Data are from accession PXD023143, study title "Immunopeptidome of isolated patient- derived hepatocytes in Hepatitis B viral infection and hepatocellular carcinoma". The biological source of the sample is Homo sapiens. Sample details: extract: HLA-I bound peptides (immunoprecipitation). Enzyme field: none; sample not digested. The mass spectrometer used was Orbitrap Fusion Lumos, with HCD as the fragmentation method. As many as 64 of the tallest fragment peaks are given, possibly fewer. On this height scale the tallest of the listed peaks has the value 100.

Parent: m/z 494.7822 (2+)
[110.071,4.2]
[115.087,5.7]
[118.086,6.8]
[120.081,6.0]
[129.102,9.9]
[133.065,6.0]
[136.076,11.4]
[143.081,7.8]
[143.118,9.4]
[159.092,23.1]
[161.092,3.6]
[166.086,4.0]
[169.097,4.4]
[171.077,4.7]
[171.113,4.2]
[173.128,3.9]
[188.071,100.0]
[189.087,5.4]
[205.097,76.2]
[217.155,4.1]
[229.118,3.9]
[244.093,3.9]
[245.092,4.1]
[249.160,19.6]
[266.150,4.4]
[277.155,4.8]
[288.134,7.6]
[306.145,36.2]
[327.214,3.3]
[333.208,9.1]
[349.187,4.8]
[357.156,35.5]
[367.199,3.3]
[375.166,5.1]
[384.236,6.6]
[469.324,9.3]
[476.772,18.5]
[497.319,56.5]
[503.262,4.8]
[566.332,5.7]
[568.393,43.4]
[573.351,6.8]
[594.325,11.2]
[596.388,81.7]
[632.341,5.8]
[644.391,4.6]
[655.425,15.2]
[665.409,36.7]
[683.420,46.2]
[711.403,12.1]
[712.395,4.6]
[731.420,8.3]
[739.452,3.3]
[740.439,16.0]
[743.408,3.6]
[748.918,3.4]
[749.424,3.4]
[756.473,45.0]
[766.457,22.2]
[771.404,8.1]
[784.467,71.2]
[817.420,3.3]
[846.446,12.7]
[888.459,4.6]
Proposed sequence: RAVGLVSTW
Confidence in the match: 99%
Modifications: none | Chemical formula: C45H73N13O12 | Calculated monoisotopic mass: 987.5502 Da | Explained intensity: 61% | Backbone bonds with an ion: 6 of 8 | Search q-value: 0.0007 | Taxon: Homo sapiens | Residues the ladder does not order: R1-V3
Fragment assignments: AV-CO internal (143.12); Imm-W (159.09); ST-CO internal (161.09); ST-H2O internal (171.08); AV internal (171.11); ST internal (189.09); y1 (205.10); y2-H2O (288.13); y2 (306.15); b3 (327.21); b7-H2O 2+ (333.21); y3-H2O (375.17); b4 (384.24); a5 (469.32); b5 (497.32); a6 (568.39); b6 (596.39); a7 (655.43); b7-H2O (665.41); b7 (683.42); y7-H2O (743.41); a8 (756.47); b8-H2O (766.46); b8 (784.47)